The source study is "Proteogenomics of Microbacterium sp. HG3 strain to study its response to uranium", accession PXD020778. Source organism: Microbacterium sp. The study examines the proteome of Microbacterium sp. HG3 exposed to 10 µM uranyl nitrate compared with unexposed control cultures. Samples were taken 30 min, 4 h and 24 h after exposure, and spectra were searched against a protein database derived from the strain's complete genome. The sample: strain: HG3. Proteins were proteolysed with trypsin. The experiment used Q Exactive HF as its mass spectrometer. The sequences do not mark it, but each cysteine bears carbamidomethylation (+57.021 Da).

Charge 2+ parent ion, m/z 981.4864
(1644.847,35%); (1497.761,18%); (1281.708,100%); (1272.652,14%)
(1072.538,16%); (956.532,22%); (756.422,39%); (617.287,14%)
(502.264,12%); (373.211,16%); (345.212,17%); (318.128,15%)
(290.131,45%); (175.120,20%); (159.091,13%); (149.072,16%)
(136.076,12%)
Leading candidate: WMFTDPDLLILDEPTR - 0.90
Modified residues: none
Calculated mass: 1960.9605 Da
Precursor mass error: -1.1 ppm
Matched intensity: 70%
Backbone bonds with an ion: 7 of 15
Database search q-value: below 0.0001
Labelled peaks: 175.120 y1 | 502.264 y4 | 617.287 y5 | 956.532 y8 | 1281.708 y11 | 1497.761 y13 | 1644.847 y14 | 318.128 b2 | 290.131 a2 | 159.091 immonium W